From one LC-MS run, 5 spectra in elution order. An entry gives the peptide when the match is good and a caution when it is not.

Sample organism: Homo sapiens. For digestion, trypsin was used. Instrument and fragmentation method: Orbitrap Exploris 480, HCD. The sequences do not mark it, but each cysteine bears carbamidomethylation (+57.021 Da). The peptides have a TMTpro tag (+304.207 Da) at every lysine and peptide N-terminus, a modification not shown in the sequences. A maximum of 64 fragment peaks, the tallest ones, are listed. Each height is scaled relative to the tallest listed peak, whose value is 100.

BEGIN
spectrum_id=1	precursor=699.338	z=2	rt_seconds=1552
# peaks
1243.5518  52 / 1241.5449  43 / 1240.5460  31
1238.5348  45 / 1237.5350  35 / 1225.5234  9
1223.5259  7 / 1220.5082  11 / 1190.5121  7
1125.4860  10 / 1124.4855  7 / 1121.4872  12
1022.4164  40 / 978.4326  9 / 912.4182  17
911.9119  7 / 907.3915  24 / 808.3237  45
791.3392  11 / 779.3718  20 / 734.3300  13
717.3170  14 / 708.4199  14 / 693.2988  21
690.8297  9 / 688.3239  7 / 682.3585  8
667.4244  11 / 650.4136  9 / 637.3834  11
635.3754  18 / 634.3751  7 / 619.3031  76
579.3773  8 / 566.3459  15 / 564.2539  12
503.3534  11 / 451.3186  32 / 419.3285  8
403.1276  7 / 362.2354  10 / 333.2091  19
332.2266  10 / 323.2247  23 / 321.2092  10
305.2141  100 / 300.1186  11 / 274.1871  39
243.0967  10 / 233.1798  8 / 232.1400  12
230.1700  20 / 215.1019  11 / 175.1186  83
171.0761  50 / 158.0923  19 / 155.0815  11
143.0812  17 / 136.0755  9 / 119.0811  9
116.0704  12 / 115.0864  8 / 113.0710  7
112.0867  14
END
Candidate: TEEDSEEVR [possible]
Fragment annotation: 175.12 [y1 +R], 274.19 [y2 +V], 619.30 [y5 +SEE], 734.33 [y6 +D], 779.37 [b4], 1124.49 [b7 +SEE], 158.09 [y1-NH3], 690.83 [precursor-NH3²⁺], 112.09 [immonium R-NH3], 305.21 [cleaved tag]

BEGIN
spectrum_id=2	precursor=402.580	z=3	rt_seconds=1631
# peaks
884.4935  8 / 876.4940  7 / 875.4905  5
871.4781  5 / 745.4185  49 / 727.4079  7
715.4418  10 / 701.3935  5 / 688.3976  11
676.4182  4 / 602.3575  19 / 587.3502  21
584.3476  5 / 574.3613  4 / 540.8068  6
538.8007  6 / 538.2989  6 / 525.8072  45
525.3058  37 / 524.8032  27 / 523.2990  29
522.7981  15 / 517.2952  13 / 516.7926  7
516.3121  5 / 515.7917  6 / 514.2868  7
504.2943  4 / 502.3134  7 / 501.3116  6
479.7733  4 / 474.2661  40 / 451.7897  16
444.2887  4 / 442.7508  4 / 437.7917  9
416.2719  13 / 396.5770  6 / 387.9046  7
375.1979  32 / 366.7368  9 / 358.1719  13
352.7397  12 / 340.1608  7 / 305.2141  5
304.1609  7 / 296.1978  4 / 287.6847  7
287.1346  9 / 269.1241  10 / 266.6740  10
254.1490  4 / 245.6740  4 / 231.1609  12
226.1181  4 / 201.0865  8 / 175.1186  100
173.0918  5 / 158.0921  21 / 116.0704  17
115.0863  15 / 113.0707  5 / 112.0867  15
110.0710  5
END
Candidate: RGTLVAER [confident]
Fragment annotation: 175.12 [y1 +R], 304.16 [y2 +E], 375.20 [y3 +A], 474.27 [y4 +V], 587.35 [y5 +L], 688.40 [y6 +T], 745.42 [y7 +G], 231.16 [b1²⁺ +R], 366.74 [b4²⁺ +GTL], 416.27 [b5²⁺ +V], 451.79 [b6²⁺ +A], 516.31 [b7²⁺ +E], 158.09 [y1-NH3], 287.13 [y2-NH3], 358.17 [y3-NH3], 727.41 [y7-H2O], 501.31 [b2-NH3], 602.36 [b3-NH3], 715.44 [b4-NH3], 396.58 [precursor-H2O³⁺], 173.09 [int. AE-CO], 201.09 [int. AE], 112.09 [immonium R-NH3], 305.21 [cleaved tag]

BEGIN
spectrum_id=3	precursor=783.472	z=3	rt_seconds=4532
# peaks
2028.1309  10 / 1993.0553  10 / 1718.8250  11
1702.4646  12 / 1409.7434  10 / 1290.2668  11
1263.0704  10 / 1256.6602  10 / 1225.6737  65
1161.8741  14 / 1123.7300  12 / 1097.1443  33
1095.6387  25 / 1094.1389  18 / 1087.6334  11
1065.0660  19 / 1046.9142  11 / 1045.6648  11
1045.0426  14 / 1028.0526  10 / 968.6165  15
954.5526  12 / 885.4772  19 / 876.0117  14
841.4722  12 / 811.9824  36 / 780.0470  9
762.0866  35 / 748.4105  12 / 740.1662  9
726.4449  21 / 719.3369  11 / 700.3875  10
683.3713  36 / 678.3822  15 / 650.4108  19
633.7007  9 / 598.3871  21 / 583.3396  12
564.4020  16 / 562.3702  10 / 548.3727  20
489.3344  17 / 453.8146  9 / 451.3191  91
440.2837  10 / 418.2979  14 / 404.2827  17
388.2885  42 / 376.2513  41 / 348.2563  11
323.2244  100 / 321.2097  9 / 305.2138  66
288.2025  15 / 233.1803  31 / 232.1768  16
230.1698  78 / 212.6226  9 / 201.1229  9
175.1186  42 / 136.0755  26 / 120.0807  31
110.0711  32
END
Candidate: ALTTKPSSLDQFK [confident]
Fragment annotation: 451.32 [y1 +K], 598.39 [y2 +F], 726.44 [y3 +Q], 841.47 [y4 +D], 954.55 [y5 +L], 1225.67 [y8 +PSS], 376.25 [b1 +A], 489.33 [b2 +L], 1123.73 [b5 +TTK], 562.37 [b5²⁺], 811.98 [b10²⁺], 876.01 [b11²⁺ +Q], 348.26 [a1], 120.08 [immonium F], 305.21 [cleaved tag]

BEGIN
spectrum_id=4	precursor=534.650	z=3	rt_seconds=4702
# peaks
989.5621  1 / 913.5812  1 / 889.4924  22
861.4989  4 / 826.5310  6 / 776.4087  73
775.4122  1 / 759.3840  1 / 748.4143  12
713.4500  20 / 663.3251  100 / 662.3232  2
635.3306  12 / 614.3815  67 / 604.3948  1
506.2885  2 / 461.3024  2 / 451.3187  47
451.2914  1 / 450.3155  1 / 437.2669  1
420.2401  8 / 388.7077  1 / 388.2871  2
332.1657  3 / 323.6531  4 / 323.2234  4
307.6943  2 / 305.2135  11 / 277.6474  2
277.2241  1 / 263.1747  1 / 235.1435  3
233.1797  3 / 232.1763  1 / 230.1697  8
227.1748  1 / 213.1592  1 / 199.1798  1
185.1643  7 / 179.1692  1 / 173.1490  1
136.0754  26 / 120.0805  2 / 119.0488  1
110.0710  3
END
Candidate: DNELLVYK [confident]
Fragment annotation: 451.32 [y1 +K], 614.38 [y2 +Y], 307.69 [y2²⁺], 713.45 [y3 +V], 826.53 [y4 +L], 420.24 [b1 +D], 663.33 [b3 +NE], 776.41 [b4 +L], 889.49 [b5 +L], 759.38 [b4-NH3], 506.29 [a2], 635.33 [a3], 748.41 [a4], 861.50 [a5], 185.16 [int. LV-CO], 199.18 [int. LL-CO], 213.16 [int. LV], 227.17 [int. LL], 136.08 [immonium Y], 305.21 [cleaved tag]

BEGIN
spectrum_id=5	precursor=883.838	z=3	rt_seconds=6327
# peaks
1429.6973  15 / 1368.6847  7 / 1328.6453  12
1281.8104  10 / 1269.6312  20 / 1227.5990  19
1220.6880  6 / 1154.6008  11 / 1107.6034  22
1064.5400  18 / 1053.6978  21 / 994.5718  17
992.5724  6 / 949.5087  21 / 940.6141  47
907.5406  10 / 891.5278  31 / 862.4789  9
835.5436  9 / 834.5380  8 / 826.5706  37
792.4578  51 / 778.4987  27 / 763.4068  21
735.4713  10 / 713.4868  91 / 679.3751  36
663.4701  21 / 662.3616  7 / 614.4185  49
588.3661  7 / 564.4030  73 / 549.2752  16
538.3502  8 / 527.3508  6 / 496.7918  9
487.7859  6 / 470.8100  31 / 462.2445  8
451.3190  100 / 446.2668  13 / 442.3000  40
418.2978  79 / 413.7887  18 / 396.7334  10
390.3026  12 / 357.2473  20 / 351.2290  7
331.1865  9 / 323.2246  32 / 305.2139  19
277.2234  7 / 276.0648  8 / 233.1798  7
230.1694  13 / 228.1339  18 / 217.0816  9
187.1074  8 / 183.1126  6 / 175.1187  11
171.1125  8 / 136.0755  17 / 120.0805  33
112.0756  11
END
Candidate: LPVVIGGLLDVDCSEDVIK [confident]
Fragment annotation: 451.32 [y1 +K], 564.40 [y2 +I], 663.47 [y3 +V], 778.50 [y4 +D], 907.54 [y5 +E], 994.57 [y6 +S], 1154.60 [y7 +C], 1269.63 [y8 +D], 418.30 [b1 +L], 614.42 [b3 +PV], 713.49 [b4 +V], 826.57 [b5 +I], 940.61 [b7 +GG], 1053.70 [b8 +L], 1281.81 [b10 +LD], 1107.60 [y18-H2O²⁺], 390.30 [a1], 171.11 [int. IG], 217.08 [int. SE], 228.13 [int. IGG], 276.06 [int. DC], 305.21 [cleaved tag]